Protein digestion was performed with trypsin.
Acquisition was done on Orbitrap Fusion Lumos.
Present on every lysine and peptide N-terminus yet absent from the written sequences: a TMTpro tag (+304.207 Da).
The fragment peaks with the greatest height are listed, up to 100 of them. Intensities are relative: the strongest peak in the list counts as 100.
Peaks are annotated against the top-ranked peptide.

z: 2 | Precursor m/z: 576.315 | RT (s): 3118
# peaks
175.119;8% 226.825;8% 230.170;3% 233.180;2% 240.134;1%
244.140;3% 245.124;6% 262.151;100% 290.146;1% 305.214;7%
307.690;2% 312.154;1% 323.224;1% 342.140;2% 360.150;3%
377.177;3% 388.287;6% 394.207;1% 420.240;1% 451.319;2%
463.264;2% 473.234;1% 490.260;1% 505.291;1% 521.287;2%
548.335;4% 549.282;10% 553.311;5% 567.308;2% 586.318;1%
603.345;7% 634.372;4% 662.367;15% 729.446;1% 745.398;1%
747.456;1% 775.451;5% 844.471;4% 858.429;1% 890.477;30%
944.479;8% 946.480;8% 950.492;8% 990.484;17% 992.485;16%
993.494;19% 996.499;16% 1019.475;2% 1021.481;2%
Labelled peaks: 175.12 is y1, 262.15 is y2, 377.18 is y3, 490.26 is y4, 603.35 is y5, 420.24 is b1, 549.28 is b2, 662.37 is b3, 775.45 is b4, 890.48 is b5, 244.14 is y2-H2O, 245.12 is y2-NH3, 360.15 is y3-NH3, 473.23 is y4-NH3, 586.32 is y5-NH3, 521.29 is a2, 634.37 is a3, 747.46 is a4, 567.31 is parent-H2O 2+, 305.21 is tag ion
Sequence: DEIIDSR
Estimated probability: 75%
Also possible: something else (25%)
Neutral mass: 1150.615 Da